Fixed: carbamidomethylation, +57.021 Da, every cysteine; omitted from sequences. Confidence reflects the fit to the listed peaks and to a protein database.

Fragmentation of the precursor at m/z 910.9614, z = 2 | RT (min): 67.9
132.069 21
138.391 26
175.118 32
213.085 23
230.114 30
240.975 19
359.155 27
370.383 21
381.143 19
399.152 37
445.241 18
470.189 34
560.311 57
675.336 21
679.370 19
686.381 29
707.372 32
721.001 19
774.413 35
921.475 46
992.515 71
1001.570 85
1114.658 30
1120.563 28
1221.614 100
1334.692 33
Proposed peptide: QTADAITQAFVDGQSLR
Chance of being right: 0.99
Other possibilities: none close
Modified residues: none; Theoretical neutral mass: 1819.9064 Da; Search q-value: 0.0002; Source protein: 2-methylcitrate dehydratase (ASPBRDRAFT_46365, A0A1L9UBK0); Location: 258-274; Protein's organism: Aspergillus brasiliensis; Precursor neutral mass: 1819.908 Da; Order not shown by the fragments: Q1-T2, A3-A5, G13-L16
Labelled peaks: 175.118 (y1); 213.085 (b2-NH3); 230.114 (b2); 359.155 (internal TADA); 399.152 (b4-NH3); 470.189 (b5-NH3); 560.311 (y5); 675.336 (y6); 774.413 (y7); 921.475 (y8); 992.515 (y9); 1120.563 (y10); 1221.614 (y11); 1334.692 (y12)

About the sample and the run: The sample derives from Aspergillus brasiliensis CBS 101740. Shotgun proteomics compared Aspergillus brasiliensis conidia exposed to a high-fluence pulsed-light treatment (xenon lamp) with untreated conidia, to assess molecular alterations such as oxidative damage. Four biological replicates per condition, label-free. Experimental condition: strain: CBS 101740; material: conidia; treatment: pulsed light; dose: 1.24 J/cm2. Cleavage enzyme: trypsin. The instrument in this experiment was Q Exactive HF.